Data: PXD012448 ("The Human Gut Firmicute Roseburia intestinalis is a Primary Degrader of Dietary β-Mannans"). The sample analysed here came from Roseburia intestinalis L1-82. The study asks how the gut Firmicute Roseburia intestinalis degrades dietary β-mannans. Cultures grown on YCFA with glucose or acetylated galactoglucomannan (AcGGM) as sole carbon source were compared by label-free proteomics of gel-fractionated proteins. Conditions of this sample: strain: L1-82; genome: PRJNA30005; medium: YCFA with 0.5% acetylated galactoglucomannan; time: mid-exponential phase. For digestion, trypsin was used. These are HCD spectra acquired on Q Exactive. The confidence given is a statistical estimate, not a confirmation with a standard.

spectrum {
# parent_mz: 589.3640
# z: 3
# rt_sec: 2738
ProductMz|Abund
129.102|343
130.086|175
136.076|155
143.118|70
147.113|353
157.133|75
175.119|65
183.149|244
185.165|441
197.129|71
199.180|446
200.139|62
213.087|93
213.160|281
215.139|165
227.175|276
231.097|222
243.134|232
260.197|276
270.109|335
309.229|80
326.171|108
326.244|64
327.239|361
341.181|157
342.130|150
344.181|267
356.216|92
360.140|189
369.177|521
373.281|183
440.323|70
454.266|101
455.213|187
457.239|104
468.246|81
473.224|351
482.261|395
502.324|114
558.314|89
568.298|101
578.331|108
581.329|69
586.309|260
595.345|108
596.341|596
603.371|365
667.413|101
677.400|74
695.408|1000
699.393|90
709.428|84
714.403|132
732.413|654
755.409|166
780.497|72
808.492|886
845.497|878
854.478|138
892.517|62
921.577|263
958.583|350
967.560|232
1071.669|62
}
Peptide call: KVVPGDVLILETEIIK [almost certain]
PTMs: none
Molecular formula: C82H144N18O24
Share of listed intensity explained: 82%
Bond coverage: 11 of 15
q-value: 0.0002
Species: Roseburia intestinalis
Stretches of unproven order: K1-V3, P4-D6
Marked peaks: 129.10 = y1-H2O, 130.09 = y1-NH3, 147.11 = y1, 185.17 = internal VL-CO, 197.13 = internal VP, 199.18 = internal LI-CO, 213.09 = internal ET-H2O, 213.16 = internal VL, 215.14 = internal LE-CO, 227.18 = internal LI, 231.10 = internal ET, 243.13 = internal LE, 260.20 = y2, 270.11 = internal PGD, 309.23 = b3-H2O, 326.17 = internal LET-H2O, 326.24 = internal VLI, 327.24 = b3, 342.13 = internal ETE-H2O, 344.18 = internal LET, 356.22 = internal ILE, 360.14 = internal ETE, 369.18 = internal VPGD, 373.28 = y3, 473.22 = internal LETE, 482.26 = internal PGDVL, 502.32 = y4, 578.33 = b6-H2O, 595.35 = internal PGDVLI, 596.34 = b6, 603.37 = y5, 667.41 = a7, 677.40 = b7-H2O, 695.41 = b7, 714.40 = y6-H2O, 732.41 = y6, 780.50 = a8, 808.49 = b8, 845.50 = y7, 921.58 = b9, 958.58 = y8, 1071.67 = y9